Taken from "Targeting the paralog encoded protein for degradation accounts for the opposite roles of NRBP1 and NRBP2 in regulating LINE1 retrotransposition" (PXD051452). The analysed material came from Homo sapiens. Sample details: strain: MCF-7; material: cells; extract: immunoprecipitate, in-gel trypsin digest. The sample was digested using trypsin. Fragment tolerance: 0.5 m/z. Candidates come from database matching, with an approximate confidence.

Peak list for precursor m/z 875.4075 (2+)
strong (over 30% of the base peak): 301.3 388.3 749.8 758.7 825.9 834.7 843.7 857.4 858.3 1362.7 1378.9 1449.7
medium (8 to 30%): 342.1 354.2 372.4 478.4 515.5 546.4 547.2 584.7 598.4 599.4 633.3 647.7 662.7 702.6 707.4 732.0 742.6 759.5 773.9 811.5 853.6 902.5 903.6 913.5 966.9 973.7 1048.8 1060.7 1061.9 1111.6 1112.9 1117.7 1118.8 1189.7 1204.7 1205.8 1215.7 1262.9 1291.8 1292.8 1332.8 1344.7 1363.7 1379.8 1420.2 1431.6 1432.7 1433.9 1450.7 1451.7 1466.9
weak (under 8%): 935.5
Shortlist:
1. M(+15.99)SHSSSGSASLSQVSPGK | 99%
Molecular formula: C69H116N22O29S
Calculated mass: 1748.7999 Da
Precursor error: +0.3 ppm
Intensity explained: 43%
Backbone bonds with an ion: 12 of 17
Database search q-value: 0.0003
Residues whose order the peaks leave open: M1-S2, S12-V14, P16-K18
Marked peaks: 301.3 -> y3, 354.2 -> b3-H2O, 388.3 -> y4, 546.4 -> b5, 633.3 -> b6, 702.6 -> y7, 758.7 -> y16^2, 902.5 -> y9, 903.6 -> y9 iso1, 935.5 -> b10, 973.7 -> y10, 1060.7 -> y11, 1117.7 -> y12, 1118.8 -> y12 iso1, 1204.7 -> y13, 1291.8 -> y14, 1344.7 -> b14-H2O, 1362.7 -> b14, 1363.7 -> b14 iso1, 1378.9 -> y15, 1379.8 -> y15 iso1, 1431.6 -> b15-H2O, 1432.7 -> b15-NH3, 1433.9 -> b15-NH3 iso1, 1449.7 -> b15, 1450.7 -> b15 iso1